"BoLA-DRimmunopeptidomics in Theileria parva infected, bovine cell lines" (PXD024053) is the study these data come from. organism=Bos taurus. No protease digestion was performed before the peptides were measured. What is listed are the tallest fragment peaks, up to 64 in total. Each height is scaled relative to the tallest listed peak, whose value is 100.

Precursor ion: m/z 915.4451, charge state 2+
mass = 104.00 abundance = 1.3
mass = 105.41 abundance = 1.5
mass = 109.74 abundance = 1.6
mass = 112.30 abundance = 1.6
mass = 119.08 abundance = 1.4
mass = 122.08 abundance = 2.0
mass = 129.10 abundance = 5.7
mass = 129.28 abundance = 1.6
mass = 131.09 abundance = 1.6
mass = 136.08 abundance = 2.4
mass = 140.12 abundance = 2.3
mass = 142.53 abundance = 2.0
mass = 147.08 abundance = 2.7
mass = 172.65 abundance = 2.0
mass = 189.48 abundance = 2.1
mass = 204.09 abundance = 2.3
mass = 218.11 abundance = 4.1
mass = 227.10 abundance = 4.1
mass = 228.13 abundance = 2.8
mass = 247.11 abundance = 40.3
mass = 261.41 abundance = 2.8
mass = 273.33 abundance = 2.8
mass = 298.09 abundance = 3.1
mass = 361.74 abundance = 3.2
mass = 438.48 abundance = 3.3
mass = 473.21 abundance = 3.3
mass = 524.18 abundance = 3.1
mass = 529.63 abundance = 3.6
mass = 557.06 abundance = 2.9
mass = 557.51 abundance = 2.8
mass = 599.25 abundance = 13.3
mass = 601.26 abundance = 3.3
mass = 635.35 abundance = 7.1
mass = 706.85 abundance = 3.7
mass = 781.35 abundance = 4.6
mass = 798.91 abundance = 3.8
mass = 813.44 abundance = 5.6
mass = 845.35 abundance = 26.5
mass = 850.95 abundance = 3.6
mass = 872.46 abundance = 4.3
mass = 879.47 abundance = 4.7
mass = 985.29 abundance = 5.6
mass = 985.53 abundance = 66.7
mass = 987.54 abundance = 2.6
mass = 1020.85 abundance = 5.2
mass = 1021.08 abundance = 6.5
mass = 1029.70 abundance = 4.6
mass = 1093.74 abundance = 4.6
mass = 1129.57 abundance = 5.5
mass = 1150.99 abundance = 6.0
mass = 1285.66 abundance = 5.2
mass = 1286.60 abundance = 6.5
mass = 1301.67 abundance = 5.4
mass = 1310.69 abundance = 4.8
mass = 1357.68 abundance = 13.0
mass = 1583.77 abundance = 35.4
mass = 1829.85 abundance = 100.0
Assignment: ATPMLMRALPM[Oxidation]AGPEPM
Match confidence: fairly confident, 90%
Matched intensity: 46%; Backbone bonds with an ion: 5 of 16; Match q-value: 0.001; Neutral mass: 1828.876 Da; Order taken from the database: A1-A8, P10-M11, A12-G13, P14-E15, P16-M17
Peak annotations:
PE internal	227.10
y2	247.11
y4	473.21
PM[Oxidation]AGPE internal	599.25
y6	601.26
y13-NH3 2+	706.85
y8-CH4SO	781.35
y8	845.35
b8	872.46
b9	985.53
b13	1357.68
b15	1583.77